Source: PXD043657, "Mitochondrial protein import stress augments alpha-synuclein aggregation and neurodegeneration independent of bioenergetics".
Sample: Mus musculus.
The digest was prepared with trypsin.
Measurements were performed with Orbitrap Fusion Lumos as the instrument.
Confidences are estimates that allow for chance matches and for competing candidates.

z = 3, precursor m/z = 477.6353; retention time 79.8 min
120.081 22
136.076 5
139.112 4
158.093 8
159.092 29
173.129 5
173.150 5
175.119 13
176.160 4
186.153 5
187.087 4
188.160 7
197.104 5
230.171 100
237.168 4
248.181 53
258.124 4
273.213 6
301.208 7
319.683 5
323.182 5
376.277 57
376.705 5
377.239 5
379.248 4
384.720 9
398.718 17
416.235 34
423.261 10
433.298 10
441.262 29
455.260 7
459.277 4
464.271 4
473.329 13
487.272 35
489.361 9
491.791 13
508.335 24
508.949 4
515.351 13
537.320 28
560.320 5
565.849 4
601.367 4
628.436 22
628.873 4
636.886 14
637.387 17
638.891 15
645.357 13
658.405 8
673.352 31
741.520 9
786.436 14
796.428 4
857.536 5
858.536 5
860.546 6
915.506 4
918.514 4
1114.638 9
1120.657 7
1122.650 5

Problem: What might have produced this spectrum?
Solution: [TMT6plex]-ADAWLLRK[TMT6plex]
Est. probability: 0.99

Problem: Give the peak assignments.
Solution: 159.092 imm(W) | 230.171 cleaved tag | 273.213 a1+ | 301.208 b1+ | 376.277 y1+ | 416.235 b2+ | 459.277 a3+ | 487.272 b3+ | 508.335 y6++ | 515.351 y2-NH3+ | 565.849 y7++ | 628.436 y3-NH3+ | 645.357 a4+ | 673.352 b4+ | 741.520 y4-NH3+ | 786.436 b5+

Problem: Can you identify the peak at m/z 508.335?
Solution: You are looking at y6++ at m/z 508.335, which corresponds to the last 6 residues (AWLLRK), charge 2+.

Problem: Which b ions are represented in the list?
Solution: b1, b2, b3, b4 and b5.

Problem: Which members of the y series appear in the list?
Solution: y1, y6 and y7.